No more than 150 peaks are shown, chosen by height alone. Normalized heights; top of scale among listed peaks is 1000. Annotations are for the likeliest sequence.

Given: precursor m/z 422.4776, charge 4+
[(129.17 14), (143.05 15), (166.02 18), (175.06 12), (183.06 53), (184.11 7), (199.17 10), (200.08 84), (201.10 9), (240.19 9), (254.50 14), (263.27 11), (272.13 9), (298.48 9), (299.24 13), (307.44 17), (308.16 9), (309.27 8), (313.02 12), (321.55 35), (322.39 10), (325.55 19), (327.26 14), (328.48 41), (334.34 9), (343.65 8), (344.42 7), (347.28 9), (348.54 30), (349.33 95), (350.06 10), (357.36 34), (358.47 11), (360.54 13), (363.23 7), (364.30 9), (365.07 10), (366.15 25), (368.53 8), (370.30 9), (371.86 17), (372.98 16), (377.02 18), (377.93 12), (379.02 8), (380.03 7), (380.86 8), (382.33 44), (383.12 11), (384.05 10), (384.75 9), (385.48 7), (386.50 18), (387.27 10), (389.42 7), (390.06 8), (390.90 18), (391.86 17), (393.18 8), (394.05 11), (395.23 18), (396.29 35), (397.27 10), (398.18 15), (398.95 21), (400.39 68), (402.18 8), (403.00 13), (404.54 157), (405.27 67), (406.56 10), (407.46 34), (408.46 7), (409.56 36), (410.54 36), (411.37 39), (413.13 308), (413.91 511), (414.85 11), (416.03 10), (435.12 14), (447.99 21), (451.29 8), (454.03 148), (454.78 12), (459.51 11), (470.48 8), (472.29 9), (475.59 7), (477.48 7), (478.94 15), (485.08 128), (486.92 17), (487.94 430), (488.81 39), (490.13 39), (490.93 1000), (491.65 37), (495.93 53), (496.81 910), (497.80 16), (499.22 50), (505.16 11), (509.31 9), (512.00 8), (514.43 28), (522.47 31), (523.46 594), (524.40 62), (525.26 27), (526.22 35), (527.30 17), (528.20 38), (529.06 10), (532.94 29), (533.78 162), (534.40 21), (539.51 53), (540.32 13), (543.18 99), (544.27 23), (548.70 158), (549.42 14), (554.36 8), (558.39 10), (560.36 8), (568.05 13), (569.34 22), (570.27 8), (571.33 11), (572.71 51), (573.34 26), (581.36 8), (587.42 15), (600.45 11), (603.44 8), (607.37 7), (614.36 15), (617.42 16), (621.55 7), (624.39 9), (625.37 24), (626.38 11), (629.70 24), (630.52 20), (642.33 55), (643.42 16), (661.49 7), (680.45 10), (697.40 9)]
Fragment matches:
487.94,y8^2
523.46,y9^2
349.33,y9^3
454.03,y12^3
496.81,y13^3
200.08,b2
543.18,b5
642.33,b6
413.13,y3-H2O
544.27,b5+i
643.42,b6+i
Leading candidate: AQQTNVAGQKTEKQR
How sure: 99%
Lower-ranked matches: none found
Modified residues: none; Calculated monoisotopic mass: 1685.8809 Da; Share of listed intensity explained: 38%; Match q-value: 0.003; Protein match: Uncharacterized protein YxjH (yxjH, P42319); Position in protein: 2-16; Observed mass: 1685.881 Da; Stretches of unproven order: A1-Q2, T4-N5, G8-R15

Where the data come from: The sample originates from Bacillus subtilis subsp. subtilis str. 168. Sample details: strain: 168 trp+; material: cells (intracellular proteins); extract: Arg-C digest; method: LTQ Orbitrap Elite, CID. The method of fragmentation was CID. Low-resolution MS/MS; allow 0.5 m/z on fragment masses.